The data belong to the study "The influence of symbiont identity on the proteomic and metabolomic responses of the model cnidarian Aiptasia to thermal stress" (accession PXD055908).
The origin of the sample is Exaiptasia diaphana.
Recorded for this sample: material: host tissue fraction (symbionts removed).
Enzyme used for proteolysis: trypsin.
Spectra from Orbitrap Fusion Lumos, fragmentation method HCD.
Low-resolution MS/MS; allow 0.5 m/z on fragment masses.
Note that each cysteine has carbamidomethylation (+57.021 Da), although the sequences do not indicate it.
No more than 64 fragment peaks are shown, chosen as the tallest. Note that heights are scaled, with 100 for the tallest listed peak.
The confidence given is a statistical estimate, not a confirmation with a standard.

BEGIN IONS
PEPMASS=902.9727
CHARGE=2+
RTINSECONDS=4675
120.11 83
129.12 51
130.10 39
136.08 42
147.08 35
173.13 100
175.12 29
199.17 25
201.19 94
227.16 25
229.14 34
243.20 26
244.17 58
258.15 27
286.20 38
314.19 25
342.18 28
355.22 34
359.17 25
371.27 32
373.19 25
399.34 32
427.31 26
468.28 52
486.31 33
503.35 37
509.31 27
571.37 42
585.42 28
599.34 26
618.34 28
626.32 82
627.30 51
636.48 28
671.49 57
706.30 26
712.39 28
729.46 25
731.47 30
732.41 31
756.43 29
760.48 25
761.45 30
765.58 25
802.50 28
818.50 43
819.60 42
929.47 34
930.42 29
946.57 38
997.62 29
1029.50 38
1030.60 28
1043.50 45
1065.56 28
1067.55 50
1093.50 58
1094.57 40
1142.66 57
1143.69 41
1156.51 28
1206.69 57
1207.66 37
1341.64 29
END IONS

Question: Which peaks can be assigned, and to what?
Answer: 147.08 y1, 503.35 y4, 618.34 y5, 731.47 y6, 818.50 y7, 946.57 y8, 1093.50 y9, 1206.69 y10, 201.19 b2, 314.19 b3, 486.31 b5, 599.34 b6, 712.39 b7, 129.12 y1-H2O, 258.15 y2-NH3, 468.28 b5-H2O, 173.13 a2, 286.20 a3, 571.37 a6, 1094.57 y9 iso1, 1207.66 y10 iso1

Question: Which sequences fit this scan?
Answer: SIIDGILM(ox)QSLDDLQK
Match probability: 0.99

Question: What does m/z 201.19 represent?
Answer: The peak at m/z 201.19 belongs to b2, i.e. the first 2 residues (SI), charge 1+.

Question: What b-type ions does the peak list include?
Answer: b2, b3, b5, b6 and b7.